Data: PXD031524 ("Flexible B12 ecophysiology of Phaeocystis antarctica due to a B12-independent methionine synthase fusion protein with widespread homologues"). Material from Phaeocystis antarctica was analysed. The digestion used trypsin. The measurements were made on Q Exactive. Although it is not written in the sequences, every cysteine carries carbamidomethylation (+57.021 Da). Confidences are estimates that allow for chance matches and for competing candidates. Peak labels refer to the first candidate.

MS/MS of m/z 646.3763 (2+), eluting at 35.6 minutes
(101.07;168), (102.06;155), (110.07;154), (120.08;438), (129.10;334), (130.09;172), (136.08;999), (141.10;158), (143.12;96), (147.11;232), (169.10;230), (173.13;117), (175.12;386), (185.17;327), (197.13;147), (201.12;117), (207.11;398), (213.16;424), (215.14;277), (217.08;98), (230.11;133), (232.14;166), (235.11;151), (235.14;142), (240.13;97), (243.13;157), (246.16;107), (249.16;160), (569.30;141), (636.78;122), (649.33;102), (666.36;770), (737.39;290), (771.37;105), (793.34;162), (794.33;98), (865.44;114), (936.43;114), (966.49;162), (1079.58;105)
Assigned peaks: y1 +R = 175.12; y2 +A = 246.16; y5 +PPE = 569.30; y6 +P = 666.36; y7 +A = 737.39; y8 +Q = 865.44; y9 +T = 966.49; y10 +L = 1079.58; b2 +IV = 213.16; y6-NH3 = 649.33; a2 = 185.17; imm(Q) = 101.07; imm(E) = 102.06
Suggested sequence: IVLTQAPPPEAR
Confidence: confident
Other possibilities: none in contention
Mods: none | Molecular formula: C58H98N16O17 | Monoisotopic mass: 1290.7296 Da | Explained intensity: 37% | Cleavages seen: 8 of 11 | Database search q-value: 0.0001 | Taxon: Phaeocystis antarctica | Precursor neutral mass: 1290.738 Da